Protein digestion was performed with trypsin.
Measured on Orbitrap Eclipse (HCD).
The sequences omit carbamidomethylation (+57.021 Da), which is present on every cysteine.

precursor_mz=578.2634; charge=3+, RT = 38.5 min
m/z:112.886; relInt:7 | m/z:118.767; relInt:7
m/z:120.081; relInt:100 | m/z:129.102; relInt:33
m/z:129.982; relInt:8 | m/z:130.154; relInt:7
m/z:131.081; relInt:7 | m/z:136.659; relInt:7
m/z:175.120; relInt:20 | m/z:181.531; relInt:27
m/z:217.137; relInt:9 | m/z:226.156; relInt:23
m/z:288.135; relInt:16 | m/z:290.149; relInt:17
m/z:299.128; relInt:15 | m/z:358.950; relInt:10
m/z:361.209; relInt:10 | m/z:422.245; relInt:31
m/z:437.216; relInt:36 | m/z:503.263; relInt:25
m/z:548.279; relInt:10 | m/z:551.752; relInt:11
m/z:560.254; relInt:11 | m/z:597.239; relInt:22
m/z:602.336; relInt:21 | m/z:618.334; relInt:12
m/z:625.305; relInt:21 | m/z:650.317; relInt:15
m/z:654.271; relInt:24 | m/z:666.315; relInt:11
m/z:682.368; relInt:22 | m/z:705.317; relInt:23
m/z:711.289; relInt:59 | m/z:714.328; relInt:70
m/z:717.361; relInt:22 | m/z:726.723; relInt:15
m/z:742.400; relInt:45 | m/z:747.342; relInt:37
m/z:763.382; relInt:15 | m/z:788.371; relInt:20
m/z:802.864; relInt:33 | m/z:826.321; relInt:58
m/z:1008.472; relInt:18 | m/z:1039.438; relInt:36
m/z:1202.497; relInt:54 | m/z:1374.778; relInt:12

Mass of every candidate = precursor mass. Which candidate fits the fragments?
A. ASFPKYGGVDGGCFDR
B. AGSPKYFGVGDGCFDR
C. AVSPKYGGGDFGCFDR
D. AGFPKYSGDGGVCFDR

The answer is A. Ion matches (b and y): 10 for A, 8 for B, 6 for C and 6 for D.

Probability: 99%
Assignments: 120.081 is imm F | 714.328 is y13++ | 711.289 is y6+ | 826.321 is y7+ | 1202.497 is y11+ | 437.216 is y3+ | 1039.438 is y10+ | 503.263 is internal-PKYGG | 654.271 is y5+ | 226.156 is internal-PK | 705.317 is y13-H2O++ | 602.336 is internal-PKYGGV | 175.120 is y1+ | 290.149 is y2+ | 288.135 is b3-H2O+ | 299.128 is y4++ | 560.254 is b12-NH3++ | 131.081 is a2+